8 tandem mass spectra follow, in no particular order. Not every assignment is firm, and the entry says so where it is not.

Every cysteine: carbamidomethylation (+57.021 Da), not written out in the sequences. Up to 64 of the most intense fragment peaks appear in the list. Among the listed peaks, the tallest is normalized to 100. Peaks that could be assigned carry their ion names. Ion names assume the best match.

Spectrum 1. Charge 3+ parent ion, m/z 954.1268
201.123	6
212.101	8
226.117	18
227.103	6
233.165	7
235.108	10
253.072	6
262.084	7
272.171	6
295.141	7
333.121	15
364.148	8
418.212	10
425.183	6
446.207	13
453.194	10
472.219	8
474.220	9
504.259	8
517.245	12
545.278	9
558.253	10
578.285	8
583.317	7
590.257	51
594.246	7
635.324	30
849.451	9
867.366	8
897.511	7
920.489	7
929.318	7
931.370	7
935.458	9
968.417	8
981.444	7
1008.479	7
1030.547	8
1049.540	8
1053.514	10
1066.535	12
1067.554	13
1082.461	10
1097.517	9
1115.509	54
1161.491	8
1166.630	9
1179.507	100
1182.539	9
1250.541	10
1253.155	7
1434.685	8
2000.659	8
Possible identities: no confident match

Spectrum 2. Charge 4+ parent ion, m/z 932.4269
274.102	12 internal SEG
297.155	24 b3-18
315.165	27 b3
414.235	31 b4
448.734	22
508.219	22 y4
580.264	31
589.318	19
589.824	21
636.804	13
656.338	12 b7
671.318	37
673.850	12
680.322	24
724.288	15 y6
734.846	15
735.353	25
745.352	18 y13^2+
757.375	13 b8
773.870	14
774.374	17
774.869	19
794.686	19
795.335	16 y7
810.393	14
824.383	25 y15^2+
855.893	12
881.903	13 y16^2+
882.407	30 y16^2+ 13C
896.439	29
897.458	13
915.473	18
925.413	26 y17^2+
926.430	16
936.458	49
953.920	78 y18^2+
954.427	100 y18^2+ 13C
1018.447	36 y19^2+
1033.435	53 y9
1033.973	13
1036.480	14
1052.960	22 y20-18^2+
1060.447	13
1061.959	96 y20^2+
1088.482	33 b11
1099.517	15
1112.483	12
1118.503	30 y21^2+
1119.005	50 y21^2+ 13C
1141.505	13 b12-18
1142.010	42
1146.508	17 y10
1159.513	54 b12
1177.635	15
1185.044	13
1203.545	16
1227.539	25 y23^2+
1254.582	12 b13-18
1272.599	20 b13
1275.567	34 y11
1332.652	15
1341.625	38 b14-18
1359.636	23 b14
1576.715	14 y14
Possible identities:
- VSQVGGQTSDEALSMLSEGSDASTIEIHTASESCNK via the M+1 peak: 99%
Mods: only the fixed ones
Intensity explained: 63%
Bonds covered: 23 of 35
Organism: Homo sapiens

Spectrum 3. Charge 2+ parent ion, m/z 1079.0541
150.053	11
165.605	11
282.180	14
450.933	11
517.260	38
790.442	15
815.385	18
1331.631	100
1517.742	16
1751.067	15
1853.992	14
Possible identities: no reliable match

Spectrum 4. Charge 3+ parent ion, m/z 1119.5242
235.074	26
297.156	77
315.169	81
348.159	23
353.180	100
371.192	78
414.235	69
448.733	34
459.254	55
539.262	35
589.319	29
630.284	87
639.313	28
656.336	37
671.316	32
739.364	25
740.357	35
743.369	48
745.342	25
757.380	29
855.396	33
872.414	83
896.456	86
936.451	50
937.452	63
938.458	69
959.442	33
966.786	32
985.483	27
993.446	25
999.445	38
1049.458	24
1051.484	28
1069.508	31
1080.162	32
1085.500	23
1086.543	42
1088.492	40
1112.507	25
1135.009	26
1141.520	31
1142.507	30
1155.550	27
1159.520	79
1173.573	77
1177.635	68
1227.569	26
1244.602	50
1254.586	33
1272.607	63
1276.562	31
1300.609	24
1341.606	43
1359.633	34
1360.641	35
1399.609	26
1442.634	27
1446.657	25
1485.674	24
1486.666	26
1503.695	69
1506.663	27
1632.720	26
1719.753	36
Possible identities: no peptide assigned

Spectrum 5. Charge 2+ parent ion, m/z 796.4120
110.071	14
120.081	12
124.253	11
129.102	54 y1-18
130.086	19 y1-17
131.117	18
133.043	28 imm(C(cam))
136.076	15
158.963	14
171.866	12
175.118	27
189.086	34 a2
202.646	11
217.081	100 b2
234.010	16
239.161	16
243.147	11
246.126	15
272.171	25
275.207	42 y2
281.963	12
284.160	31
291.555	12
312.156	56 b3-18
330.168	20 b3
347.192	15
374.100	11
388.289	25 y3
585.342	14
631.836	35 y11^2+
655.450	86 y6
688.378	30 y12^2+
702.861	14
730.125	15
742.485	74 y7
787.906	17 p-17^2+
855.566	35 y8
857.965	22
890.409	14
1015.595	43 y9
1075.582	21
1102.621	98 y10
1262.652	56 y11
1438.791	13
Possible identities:
- DTLCSCLSPGLIKK: 99%
Mods: only the fixed ones
Precursor error: -0.9 ppm
Intensity explained: 67%
Bonds covered: 9 of 13
Organism: Homo sapiens

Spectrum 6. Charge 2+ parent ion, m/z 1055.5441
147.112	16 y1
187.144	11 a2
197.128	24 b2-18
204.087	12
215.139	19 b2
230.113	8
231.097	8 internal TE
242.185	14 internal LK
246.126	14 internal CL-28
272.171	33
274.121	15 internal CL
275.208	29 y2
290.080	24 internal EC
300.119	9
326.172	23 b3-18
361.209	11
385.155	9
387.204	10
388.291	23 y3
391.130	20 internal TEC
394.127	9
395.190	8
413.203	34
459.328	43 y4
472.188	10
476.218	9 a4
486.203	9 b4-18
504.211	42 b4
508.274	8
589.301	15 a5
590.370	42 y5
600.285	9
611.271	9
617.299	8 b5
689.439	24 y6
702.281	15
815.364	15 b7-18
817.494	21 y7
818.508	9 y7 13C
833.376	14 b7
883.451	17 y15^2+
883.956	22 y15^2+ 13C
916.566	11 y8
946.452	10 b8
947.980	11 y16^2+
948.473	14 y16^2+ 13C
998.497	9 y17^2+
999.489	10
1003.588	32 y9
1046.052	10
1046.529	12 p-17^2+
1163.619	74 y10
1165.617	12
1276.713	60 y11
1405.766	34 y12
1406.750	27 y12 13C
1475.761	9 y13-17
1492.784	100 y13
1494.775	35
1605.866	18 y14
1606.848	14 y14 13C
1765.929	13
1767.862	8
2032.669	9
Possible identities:
- ITECLSELCSVQVMALKK via the M+1 peak: 99%
Mods: only the fixed ones
Intensity explained: 77%
Bonds covered: 17 of 17
Organism: Homo sapiens

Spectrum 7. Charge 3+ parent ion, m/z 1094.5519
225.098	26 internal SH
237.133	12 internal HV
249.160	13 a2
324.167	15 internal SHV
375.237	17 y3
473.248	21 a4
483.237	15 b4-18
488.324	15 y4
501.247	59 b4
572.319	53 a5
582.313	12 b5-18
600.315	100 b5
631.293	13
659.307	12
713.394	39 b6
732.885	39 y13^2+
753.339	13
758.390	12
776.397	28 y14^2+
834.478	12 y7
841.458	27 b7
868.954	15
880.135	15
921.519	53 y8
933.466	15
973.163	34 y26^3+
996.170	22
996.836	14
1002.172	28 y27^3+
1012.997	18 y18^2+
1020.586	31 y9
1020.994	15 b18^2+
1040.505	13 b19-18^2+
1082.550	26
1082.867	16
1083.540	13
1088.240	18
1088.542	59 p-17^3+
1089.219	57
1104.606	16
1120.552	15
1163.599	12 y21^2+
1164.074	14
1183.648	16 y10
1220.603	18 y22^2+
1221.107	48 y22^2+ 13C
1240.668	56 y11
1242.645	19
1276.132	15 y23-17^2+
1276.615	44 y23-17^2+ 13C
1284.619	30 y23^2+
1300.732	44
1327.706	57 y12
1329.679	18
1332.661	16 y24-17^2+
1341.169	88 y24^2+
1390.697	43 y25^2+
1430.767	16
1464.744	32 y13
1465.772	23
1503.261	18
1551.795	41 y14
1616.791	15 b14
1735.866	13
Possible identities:
- YLSHVLQNSTLCEALSHSGYVSFQALTVR via the M+1 peak: 99%
Mods: only the fixed ones
Intensity explained: 74%
Bonds covered: 19 of 28
Organism: Homo sapiens

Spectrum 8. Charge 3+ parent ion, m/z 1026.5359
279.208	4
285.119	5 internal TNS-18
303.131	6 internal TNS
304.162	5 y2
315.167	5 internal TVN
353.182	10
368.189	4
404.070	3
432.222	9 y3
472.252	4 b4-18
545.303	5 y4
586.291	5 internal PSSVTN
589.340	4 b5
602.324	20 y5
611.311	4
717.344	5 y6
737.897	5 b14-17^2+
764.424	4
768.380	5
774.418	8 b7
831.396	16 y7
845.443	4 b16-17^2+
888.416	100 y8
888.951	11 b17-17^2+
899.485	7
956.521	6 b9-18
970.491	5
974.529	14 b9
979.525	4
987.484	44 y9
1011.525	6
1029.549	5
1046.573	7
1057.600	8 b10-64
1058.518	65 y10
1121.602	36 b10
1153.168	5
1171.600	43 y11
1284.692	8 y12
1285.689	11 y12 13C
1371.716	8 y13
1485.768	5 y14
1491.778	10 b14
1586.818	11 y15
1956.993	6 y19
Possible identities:
- KM[Oxidation]ITVNASLFPSSVTNSLIAVGNDGLQER: 99%
Mods: oxidation on M2
Precursor error: -0.1 ppm
Intensity explained: 87%
Bonds covered: 18 of 28
Organism: Homo sapiens

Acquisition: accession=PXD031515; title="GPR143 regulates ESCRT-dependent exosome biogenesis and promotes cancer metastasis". Sampled organism(s): Homo sapiens. Source instrument: Q Exactive.